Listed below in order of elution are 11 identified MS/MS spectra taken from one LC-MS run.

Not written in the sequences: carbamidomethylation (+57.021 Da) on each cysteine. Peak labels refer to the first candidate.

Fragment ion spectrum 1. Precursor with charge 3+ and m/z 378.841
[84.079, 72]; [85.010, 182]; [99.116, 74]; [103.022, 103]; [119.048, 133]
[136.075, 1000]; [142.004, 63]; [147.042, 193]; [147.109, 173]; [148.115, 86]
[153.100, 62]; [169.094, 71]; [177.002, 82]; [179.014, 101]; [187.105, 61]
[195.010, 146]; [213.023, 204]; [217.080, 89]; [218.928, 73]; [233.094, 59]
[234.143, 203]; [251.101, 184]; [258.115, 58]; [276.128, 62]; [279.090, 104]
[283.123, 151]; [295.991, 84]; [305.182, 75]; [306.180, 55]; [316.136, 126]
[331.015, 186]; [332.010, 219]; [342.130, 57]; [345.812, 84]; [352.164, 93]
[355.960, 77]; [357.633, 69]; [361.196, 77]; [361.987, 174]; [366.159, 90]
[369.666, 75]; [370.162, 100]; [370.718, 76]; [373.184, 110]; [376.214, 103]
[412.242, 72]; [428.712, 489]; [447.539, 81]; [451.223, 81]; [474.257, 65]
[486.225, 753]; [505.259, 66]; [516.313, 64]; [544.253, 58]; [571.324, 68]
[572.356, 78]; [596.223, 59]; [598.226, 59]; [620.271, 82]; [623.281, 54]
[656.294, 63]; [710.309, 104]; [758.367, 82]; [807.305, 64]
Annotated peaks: {"136.075": "imm Y", "234.143": "y2", "251.101": "a2", "258.115": "b4(2+)", "305.182": "y3", "376.214": "y4", "428.712": "y8(2+)", "486.225": "y9(2+)", "505.259": "y5"}
Match: YDVHDEAASK, 99%
Mods: none; Cleavages seen: 7 of 9

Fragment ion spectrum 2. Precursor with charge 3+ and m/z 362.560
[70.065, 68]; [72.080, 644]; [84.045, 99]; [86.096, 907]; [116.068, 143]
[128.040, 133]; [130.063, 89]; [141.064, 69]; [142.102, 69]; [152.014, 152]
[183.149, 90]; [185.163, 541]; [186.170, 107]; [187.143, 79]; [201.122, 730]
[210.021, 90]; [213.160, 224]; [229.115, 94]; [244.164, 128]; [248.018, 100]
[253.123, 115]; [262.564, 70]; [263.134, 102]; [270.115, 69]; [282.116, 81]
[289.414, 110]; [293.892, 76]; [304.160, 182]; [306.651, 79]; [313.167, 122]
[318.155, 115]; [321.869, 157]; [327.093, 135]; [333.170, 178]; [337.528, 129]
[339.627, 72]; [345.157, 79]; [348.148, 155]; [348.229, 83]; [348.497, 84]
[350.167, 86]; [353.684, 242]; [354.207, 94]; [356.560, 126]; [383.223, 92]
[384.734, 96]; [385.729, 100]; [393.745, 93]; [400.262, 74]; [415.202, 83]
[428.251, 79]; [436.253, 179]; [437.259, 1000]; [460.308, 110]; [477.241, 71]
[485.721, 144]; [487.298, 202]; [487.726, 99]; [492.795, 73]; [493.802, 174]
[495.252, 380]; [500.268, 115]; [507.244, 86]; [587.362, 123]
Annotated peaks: {"70.065": "imm P", "72.080": "imm V", "86.096": "imm L/I", "185.163": "a2", "201.122": "internal IS", "213.160": "b2", "244.164": "y2", "356.560": "p-H2O(3+)", "383.223": "b4-H2O", "384.734": "y7-H2O(2+)", "393.745": "y7(2+)", "400.262": "y3", "428.251": "y8-H2O(2+)", "437.259": "y8(2+)", "487.298": "y4", "493.802": "y9(2+)"}
Match: VISTVVSRPK, 99%
Mods: none; Cleavages seen: 6 of 9

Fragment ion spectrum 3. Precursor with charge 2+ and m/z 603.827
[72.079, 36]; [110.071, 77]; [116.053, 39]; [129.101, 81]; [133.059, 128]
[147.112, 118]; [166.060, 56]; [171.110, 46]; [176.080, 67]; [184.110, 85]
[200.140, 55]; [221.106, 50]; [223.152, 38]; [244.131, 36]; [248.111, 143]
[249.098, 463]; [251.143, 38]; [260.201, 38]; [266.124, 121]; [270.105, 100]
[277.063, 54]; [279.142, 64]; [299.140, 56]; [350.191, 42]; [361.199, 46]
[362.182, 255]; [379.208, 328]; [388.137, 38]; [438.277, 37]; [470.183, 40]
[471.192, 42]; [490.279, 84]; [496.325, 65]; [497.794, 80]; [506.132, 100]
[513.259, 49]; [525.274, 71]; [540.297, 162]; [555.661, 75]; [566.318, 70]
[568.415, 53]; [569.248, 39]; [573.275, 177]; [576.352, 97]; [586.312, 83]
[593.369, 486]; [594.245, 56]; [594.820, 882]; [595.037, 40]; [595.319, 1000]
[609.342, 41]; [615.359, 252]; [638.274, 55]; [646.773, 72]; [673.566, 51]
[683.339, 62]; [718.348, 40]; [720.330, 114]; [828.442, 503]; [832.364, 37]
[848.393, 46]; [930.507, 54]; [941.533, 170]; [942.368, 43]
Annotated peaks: {"72.079": "imm V", "110.071": "imm H", "129.101": "y1-H2O", "147.112": "y1", "248.111": "b2-H2O", "249.098": "b2-NH3", "260.201": "y2", "266.124": "b2", "361.199": "b3-H2O", "362.182": "b3-NH3", "379.208": "b3", "594.820": "p-H2O(2+)", "595.319": "p-NH3(2+)", "720.330": "b6", "828.442": "y7", "848.393": "b7", "941.533": "y8"}
Match: QHIPEDQVLK, 99%
Mods: none; Cleavages seen: 6 of 9

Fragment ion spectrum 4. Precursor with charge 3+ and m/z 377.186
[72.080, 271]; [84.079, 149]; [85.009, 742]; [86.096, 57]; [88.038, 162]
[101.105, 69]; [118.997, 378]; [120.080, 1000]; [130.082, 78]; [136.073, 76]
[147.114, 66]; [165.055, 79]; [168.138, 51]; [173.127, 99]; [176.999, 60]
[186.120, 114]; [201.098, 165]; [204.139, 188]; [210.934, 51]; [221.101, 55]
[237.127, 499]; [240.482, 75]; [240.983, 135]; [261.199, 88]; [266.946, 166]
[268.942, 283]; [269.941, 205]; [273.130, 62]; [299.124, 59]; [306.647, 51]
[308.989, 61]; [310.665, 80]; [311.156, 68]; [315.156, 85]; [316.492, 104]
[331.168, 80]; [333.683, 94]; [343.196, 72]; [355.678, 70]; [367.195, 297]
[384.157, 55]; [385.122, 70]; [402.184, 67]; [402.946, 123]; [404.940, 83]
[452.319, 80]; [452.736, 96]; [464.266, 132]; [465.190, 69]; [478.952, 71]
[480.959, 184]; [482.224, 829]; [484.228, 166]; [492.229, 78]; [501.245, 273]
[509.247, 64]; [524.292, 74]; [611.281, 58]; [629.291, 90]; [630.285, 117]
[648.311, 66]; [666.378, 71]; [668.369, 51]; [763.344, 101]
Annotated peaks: {"72.080": "imm V", "84.079": "imm K-NH3", "88.038": "imm D", "120.080": "imm F", "136.073": "imm Y", "147.114": "y1", "273.130": "a2", "355.678": "y6-H2O(2+)", "367.195": "y3", "402.184": "b3", "465.190": "y4-NH3", "482.224": "y4", "501.245": "b4", "611.281": "y5-H2O", "629.291": "y5", "648.311": "b5", "763.344": "b6"}
Match: YHTVFDYGK, 90%
Mods: none; Cleavages seen: 5 of 8

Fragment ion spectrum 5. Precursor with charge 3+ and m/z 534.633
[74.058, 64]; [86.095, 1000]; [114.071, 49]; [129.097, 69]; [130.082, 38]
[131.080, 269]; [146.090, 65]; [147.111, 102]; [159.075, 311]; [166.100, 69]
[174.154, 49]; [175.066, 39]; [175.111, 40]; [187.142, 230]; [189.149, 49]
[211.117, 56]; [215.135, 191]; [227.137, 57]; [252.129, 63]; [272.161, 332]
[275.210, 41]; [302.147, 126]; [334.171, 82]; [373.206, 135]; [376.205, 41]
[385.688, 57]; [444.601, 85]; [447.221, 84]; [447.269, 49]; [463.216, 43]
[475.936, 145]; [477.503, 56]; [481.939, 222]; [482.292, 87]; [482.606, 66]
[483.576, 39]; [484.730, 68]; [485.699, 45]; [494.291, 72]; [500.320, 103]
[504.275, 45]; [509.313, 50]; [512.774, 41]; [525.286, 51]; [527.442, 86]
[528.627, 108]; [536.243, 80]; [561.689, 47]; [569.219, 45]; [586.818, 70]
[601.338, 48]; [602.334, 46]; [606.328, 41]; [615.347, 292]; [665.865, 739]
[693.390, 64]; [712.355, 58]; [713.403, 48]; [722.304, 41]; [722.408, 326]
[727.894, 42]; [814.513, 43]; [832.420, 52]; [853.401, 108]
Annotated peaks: {"74.058": "y1(2+)", "86.095": "imm L/I", "131.080": "a2", "147.111": "y1", "159.075": "b2", "272.161": "b3", "275.210": "y2", "373.206": "b4", "481.939": "y15(3+)", "494.291": "y9(2+)", "500.320": "y4", "528.627": "p-H2O(3+)", "606.328": "y13-H2O(2+)", "615.347": "y13(2+)", "665.865": "y14(2+)", "713.403": "y15-H2O(2+)", "722.408": "y15(2+)"}
Match: SAITGGGASSSLLPQKK, 90%
Mods: none; Cleavages seen: 7 of 16

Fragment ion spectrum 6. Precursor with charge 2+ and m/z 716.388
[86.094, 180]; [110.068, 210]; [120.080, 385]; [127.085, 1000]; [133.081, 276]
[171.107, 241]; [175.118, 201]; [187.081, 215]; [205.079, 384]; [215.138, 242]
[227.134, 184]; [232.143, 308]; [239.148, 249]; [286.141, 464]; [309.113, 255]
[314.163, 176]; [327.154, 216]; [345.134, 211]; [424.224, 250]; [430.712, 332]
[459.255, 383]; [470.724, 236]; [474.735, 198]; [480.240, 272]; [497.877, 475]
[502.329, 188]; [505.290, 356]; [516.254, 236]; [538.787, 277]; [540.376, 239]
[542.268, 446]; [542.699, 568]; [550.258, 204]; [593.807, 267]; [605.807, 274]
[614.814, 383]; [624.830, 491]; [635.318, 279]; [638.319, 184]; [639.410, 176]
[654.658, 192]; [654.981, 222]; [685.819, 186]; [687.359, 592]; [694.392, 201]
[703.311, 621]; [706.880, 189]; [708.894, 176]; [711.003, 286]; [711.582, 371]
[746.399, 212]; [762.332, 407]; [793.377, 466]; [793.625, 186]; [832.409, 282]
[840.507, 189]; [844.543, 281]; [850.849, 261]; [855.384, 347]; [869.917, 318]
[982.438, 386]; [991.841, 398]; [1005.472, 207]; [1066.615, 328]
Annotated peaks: {"86.094": "imm L/I", "175.118": "y1", "232.143": "y2", "480.240": "y4-H2O", "639.410": "b6", "793.377": "y7"}
Match: AILELVHSAEHGR, 90%
Mods: none; Cleavages seen: 3 of 12

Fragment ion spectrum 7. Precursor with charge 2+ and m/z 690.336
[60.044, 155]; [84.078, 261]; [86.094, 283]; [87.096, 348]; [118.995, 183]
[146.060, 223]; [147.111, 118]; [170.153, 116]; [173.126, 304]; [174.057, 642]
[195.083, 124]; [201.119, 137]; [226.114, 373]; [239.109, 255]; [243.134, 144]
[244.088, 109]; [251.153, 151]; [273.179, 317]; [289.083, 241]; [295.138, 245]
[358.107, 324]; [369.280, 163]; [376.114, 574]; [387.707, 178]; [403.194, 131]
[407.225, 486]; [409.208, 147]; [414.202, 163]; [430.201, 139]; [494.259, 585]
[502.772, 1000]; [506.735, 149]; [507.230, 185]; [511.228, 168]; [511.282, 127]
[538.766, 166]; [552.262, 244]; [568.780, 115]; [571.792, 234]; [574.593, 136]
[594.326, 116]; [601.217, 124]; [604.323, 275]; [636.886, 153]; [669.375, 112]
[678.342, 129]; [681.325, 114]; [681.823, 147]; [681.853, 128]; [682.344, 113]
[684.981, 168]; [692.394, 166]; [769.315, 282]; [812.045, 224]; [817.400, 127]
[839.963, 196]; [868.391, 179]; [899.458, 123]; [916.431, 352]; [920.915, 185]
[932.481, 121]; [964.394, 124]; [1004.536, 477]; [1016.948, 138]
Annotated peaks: {"60.044": "imm S", "146.060": "a1", "147.111": "y1", "174.057": "b1", "289.083": "b2", "358.107": "b3-H2O", "376.114": "b3", "407.225": "y3", "494.259": "y4", "502.772": "y9(2+)", "511.282": "internal PQSVV", "601.217": "b5", "681.325": "p-H2O(2+)", "681.823": "p-H2O(2+) 13C", "692.394": "y6", "769.315": "b7-H2O", "868.391": "b8-H2O", "1004.536": "y9"}
Match: (ac)-MDSPQSVVSPYK, 90%
Mods: acetylation on the N-terminus; Cleavages seen: 8 of 11

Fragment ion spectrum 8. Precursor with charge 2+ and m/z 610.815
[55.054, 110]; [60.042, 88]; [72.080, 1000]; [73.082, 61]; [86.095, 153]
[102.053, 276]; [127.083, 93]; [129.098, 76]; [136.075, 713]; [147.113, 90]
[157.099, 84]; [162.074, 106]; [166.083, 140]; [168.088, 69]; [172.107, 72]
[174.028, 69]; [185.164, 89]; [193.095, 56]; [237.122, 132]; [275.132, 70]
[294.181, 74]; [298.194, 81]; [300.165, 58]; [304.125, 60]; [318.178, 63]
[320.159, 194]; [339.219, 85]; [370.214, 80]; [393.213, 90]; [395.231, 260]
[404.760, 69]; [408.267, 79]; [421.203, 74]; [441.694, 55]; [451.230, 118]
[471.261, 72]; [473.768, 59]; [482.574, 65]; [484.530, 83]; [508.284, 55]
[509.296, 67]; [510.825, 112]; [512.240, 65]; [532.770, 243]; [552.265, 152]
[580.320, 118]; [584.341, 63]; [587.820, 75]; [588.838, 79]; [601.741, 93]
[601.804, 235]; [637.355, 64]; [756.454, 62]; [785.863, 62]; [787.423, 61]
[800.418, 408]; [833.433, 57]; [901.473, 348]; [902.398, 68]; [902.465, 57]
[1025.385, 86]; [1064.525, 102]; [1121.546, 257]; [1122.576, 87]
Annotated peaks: {"72.080": "imm V", "73.082": "imm V 13C", "86.095": "imm L/I", "136.075": "imm Y", "147.113": "y1", "157.099": "b2", "294.181": "y2", "320.159": "b3", "393.213": "a4", "395.231": "y3", "421.203": "b4", "451.230": "y7(2+)", "532.770": "y8(2+)", "552.265": "y9-H2O(2+)", "601.804": "p-H2O(2+)", "637.355": "y5", "800.418": "y6", "901.473": "y7", "1064.525": "y8", "1121.546": "y9"}
Match: VGYTYELTFK, 99%
Mods: none; Cleavages seen: 8 of 9

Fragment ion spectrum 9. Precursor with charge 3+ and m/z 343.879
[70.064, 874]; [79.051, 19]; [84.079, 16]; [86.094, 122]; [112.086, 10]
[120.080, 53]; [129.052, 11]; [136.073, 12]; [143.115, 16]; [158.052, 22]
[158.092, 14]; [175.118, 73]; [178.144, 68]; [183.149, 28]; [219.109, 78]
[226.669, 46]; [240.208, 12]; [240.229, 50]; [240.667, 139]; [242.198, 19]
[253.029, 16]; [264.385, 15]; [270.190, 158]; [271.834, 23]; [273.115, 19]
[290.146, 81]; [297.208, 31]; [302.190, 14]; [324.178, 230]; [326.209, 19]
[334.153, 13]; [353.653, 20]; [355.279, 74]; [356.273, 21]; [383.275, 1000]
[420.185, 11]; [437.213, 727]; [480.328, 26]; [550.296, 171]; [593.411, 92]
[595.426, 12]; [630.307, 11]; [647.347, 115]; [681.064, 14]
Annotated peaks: {"70.064": "imm P", "86.094": "imm L/I", "112.086": "imm R-NH3", "120.080": "imm F", "158.092": "y1-NH3", "175.118": "y1", "219.109": "y3(2+)", "240.667": "b4(2+)", "242.198": "a2", "270.190": "b2", "273.115": "y2-NH3", "290.146": "y2", "297.208": "b5(2+)", "324.178": "y5(2+)", "355.279": "a3", "383.275": "b3", "420.185": "y3-NH3", "437.213": "y3", "480.328": "b4", "550.296": "y4", "593.411": "b5", "647.347": "y5"}
Match: RLIPLFDR, 99%
Mods: none; Cleavages seen: 6 of 7

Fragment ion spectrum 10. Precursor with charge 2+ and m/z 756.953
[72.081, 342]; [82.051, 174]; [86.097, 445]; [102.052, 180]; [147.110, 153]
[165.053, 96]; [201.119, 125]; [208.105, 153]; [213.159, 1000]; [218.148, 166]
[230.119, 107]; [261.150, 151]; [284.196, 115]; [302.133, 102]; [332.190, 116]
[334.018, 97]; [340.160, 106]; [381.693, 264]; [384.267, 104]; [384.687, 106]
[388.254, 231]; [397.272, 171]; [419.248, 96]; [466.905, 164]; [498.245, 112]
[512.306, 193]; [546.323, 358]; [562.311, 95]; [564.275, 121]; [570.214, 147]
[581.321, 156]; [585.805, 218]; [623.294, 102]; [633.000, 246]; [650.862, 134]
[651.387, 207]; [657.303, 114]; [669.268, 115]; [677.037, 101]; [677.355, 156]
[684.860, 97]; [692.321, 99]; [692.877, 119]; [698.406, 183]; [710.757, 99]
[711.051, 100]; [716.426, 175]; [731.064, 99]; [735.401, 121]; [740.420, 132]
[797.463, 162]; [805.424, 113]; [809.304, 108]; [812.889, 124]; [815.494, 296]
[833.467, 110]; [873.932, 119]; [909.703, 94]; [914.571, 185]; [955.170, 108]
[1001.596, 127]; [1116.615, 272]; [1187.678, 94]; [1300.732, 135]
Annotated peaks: {"72.081": "imm V", "86.097": "imm L/I", "147.110": "y1", "213.159": "b2", "218.148": "y2", "284.196": "internal VLA", "302.133": "internal DSV", "388.254": "y4", "512.306": "b5", "546.323": "y6", "581.321": "b6-H2O", "698.406": "b7", "716.426": "y8", "815.494": "y9", "914.571": "y10", "1001.596": "y11", "1116.615": "y12", "1300.732": "y14"}
Match: LVLADSVVVATGAVAK, 99%
Mods: none; Cleavages seen: 10 of 15

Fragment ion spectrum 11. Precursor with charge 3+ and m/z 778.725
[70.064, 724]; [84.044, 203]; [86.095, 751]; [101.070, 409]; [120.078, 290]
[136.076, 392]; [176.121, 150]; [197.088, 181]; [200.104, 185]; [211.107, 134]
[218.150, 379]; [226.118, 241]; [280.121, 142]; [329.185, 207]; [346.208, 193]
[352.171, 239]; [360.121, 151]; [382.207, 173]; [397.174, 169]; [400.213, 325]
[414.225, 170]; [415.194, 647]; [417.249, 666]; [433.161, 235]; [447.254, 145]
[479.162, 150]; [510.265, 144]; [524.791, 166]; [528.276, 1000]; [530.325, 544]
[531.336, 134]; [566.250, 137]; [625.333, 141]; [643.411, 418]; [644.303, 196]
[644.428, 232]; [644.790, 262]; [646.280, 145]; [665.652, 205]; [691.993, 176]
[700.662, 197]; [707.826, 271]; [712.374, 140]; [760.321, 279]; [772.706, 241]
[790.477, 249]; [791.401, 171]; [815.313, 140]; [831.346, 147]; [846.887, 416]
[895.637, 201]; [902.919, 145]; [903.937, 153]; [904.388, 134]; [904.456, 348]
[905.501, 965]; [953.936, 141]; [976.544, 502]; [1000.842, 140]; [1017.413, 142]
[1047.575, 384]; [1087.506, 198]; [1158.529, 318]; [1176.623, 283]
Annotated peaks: {"70.064": "imm P", "84.044": "imm E-H2O", "86.095": "imm L/I", "101.070": "imm Q", "120.078": "imm F", "136.076": "imm Y", "200.104": "internal AQ", "211.107": "b2-NH3", "218.150": "y2", "226.118": "internal QP", "329.185": "b3", "346.208": "y3", "382.207": "b4-H2O", "400.213": "b4", "415.194": "internal NTAQ", "417.249": "y4", "510.265": "b5-H2O", "528.276": "b5", "530.325": "y5", "625.333": "b6", "643.411": "y6", "712.374": "b7", "790.477": "y7", "791.401": "b8-H2O", "903.937": "y17(2+)", "905.501": "y8", "976.544": "y9", "1047.575": "y10", "1087.506": "b10", "1158.529": "b11", "1176.623": "y11"}
Match: INTAQPSPDYAEAADFILAQAK, 99%
Mods: none; Cleavages seen: 16 of 21

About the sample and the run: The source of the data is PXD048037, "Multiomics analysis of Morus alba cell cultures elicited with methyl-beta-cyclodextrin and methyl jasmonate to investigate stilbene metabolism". Species: Morus alba. Sample details: material: suspension culture cells; extract: total protein, phenol extraction, tryptic digest. The peptides result from digestion with trypsin. Precursors were fragmented using CID; instrument: 6550 iFunnel Q-TOF LC/MS.